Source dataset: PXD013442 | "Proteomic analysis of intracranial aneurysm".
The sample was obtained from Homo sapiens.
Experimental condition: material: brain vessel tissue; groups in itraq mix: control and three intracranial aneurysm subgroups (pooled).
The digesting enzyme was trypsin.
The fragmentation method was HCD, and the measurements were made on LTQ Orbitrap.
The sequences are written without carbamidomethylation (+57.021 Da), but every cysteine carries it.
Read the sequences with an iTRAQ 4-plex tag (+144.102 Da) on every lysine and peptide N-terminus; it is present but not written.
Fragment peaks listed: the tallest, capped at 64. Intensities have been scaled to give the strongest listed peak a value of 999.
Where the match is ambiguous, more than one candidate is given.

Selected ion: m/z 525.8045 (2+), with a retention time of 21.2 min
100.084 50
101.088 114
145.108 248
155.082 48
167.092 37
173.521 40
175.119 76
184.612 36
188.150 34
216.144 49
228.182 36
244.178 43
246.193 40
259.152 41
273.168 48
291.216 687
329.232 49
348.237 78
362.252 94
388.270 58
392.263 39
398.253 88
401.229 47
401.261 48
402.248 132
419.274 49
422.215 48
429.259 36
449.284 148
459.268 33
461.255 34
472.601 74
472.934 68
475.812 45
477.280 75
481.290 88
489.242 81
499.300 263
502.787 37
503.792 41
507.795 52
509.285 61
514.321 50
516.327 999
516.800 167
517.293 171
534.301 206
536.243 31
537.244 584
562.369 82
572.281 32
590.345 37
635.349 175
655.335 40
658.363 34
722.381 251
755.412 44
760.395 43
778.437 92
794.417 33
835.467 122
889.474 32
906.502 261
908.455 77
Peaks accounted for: 291.216 y(1) +K, 362.252 y(2) +A, 449.284 y(3) +S, 562.369 y(4) +L, 778.437 y(6) +SE, 273.168 b(1) +Q, 489.242 b(3) +SE, 760.395 b(6) +LSA, 516.800 prec-H2O^2, 517.293 prec-NH3^2, 145.108 intact tag
Proposed sequence: QSELSAK, 0.90
Precursor mass error: -1.5 ppm
Bonds covered: 5 of 6
Source protein: Apolipoprotein C-I (APOC1, P02654)
Location: 57-63
Organism: Homo sapiens
Precursor neutral mass: 1049.594 Da